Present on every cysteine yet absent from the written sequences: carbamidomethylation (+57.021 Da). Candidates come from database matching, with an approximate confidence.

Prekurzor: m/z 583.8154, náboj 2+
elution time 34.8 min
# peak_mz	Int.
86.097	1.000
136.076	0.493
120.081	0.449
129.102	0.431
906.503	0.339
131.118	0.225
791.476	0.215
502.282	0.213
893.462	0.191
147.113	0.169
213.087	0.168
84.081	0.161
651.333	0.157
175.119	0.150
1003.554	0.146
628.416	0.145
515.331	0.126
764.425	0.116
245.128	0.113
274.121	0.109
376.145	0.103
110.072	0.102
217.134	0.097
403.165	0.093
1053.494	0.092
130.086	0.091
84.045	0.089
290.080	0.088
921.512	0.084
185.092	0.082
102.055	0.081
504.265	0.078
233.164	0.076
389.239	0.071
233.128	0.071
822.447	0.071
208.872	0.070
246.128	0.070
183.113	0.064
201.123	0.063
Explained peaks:
ion	m/z
Imm-Q-NH3	84.045
Imm-L/I	86.097
Imm-Y	136.076
y_1	175.119
internal PD-CO	185.092
internal PD	213.087
a_2	233.128
b_3	376.145
y_8^2+	502.282
y_4	515.331
y_5	628.416
y_6	791.476
y_7	906.503
y_8	1003.554
Peptide: YPDYLQIVR (99%)
Modifications: none; Error: +2.6 ppm; Explained intensity: 49%; Cleavages seen: 6 of 8; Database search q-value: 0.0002; Source protein: Uncharacterized protein (pdam_00012807, A0A3M6T845); Position in protein: 469-477

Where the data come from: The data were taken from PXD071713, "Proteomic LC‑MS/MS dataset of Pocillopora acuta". The sample material stems from Pocillopora acuta. Digestion was done with trypsin. Precursors were fragmented using HCD; instrument: Q Exactive HF.